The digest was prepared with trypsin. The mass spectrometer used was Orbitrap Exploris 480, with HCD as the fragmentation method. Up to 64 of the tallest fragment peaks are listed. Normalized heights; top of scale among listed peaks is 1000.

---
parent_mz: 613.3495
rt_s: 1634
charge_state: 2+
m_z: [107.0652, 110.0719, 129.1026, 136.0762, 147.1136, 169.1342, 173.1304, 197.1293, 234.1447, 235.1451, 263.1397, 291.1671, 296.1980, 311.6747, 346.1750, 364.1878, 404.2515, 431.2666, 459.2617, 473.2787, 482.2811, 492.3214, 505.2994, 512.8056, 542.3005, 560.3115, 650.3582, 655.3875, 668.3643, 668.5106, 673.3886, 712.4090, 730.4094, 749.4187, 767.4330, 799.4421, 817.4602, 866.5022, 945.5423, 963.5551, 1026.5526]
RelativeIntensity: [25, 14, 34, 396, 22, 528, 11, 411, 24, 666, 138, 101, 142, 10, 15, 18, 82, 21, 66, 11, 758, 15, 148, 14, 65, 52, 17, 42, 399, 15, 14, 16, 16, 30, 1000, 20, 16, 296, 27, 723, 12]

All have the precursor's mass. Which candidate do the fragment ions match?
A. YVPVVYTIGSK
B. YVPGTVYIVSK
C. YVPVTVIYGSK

A. How many b and y ions match? 12 for A, 6 for B and 10 for C.

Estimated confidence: very high
Peak identities: y1-H2O (129.1026); Y immonium (136.0762); y1 (147.1136); internal VP-CO (169.1342); internal VP (197.1293); y2 (234.1447); a2 (235.1451); b2 (263.1397); y3 (291.1671); internal VPV (296.1980); internal VYT-H2O (346.1750); internal VYT (364.1878); y4 (404.2515); a4 (431.2666); b4 (459.2617); y9-H2O++ (473.2787); y9++ (482.2811); y5 (505.2994); internal PVVYT (560.3115); y6-H2O (650.3582); y6 (668.3643); y7-H2O (749.4187); y7 (767.4330); y8 (866.5022); y9-H2O (945.5423); y9 (963.5551)